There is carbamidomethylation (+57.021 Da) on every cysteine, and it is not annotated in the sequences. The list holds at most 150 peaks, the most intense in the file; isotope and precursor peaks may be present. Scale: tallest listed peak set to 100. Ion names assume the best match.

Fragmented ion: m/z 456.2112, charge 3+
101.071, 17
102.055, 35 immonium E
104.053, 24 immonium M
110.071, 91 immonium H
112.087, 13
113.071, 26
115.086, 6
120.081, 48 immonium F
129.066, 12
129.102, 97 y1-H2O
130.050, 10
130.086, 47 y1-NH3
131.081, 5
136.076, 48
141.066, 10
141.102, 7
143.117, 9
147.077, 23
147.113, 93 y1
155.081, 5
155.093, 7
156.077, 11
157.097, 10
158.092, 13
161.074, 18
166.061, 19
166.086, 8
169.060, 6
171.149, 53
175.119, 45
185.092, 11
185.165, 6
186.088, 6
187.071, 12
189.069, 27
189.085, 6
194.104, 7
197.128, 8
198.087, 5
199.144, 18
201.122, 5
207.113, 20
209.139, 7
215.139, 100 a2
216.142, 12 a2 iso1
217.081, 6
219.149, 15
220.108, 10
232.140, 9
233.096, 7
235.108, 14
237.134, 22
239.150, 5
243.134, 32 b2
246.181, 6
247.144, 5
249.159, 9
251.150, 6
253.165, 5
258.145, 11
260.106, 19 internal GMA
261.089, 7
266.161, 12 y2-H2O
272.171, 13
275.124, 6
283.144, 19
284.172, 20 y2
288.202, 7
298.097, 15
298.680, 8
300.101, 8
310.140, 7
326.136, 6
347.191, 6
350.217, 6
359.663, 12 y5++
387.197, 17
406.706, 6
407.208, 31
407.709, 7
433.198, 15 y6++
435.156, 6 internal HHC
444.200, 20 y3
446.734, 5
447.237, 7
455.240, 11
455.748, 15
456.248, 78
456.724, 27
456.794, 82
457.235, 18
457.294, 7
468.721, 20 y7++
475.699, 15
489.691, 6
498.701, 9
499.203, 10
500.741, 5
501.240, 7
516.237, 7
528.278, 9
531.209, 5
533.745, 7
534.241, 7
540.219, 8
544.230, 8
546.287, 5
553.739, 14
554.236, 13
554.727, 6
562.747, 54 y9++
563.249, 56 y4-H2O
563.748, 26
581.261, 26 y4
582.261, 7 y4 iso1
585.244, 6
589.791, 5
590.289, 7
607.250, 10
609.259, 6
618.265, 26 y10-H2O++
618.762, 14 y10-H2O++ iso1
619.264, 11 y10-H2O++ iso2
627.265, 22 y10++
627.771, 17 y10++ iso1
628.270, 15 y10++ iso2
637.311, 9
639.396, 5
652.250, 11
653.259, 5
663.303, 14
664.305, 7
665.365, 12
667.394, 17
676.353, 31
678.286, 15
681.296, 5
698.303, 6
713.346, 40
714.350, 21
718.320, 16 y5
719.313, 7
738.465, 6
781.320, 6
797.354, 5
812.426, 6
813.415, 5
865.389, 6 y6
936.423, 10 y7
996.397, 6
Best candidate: LEGMAFHHCHK (very strong)
Molecular formula: C59H87N19O15S2
Calculated mass: 1365.6070 Da
Mass error: +3.5 ppm
Source protein: Probable proton-coupled zinc antiporter SLC30A3 (Slc30a3, P97441)
Protein positions: 47-57
Species: Mus musculus
Stretches of unproven order: G3-M4

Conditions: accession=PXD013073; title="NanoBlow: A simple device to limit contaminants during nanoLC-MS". Sampled organism(s): Mus musculus. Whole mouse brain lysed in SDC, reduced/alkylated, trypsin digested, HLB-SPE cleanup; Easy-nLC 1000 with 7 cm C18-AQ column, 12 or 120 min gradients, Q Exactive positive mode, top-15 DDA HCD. The sample: material: brain tryptic digest; dose: 100 ng peptide injected. The proteins underwent trypsin digestion. Mass spectrometer Q Exactive, fragmentation HCD.